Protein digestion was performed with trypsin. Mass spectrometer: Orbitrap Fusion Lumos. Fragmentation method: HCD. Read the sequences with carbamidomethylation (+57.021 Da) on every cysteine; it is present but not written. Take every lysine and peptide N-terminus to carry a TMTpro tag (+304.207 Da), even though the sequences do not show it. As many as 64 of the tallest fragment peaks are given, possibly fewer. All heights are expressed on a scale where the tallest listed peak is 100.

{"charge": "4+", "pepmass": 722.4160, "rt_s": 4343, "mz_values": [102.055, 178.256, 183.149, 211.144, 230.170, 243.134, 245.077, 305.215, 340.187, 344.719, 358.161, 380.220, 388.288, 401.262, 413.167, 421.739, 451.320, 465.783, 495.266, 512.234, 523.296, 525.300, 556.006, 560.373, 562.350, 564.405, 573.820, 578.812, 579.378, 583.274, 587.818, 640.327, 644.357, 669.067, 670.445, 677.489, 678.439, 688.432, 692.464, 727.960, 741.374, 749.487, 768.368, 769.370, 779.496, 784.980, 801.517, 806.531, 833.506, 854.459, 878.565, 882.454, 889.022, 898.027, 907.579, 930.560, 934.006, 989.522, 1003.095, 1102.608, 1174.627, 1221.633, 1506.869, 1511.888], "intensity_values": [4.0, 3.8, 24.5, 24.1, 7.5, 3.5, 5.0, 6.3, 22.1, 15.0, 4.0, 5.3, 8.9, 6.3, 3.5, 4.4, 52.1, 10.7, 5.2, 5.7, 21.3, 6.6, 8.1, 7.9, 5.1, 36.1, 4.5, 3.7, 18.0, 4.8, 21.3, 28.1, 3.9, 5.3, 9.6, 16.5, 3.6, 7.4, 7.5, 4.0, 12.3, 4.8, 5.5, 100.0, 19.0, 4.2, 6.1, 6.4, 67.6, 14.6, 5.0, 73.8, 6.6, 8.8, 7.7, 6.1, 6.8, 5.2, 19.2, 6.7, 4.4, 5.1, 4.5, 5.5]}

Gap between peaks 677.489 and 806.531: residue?
gap=129.042; residue=glutamate (E); residue mass=129.043

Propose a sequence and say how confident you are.
- GYDEIPLEPNDKTEILK | 99%

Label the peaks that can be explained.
{"102.055": "immonium E", "183.149": "internal-IP-CO", "211.144": "internal-IP", "243.134": "internal-EI", "245.077": "internal-DE", "305.215": "tag ion", "340.187": "internal-EIP", "358.161": "internal-DEI", "451.320": "y(1)", "525.300": "b(2)", "556.006": "y(9)³⁺", "564.405": "y(2)", "640.327": "b(3)", "669.067": "y(12)³⁺", "670.445": "y(6)²⁺", "677.489": "y(3)", "727.960": "y(7)²⁺", "741.374": "a(4)", "769.370": "b(4)", "784.980": "y(8)²⁺", "806.531": "y(4)", "833.506": "y(9)²⁺", "854.459": "a(5)", "882.454": "b(5)", "889.022": "y(10)-H2O²⁺", "898.027": "y(10)²⁺", "907.579": "y(5)", "989.522": "internal-PNDKTE", "1003.095": "y(12)²⁺", "1221.633": "b(8)"}

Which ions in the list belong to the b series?
b2, b3, b4, b5 and b8.

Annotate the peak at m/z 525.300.
It is b(2) at m/z 525.300: the first 2 residues (GY), charge 1+.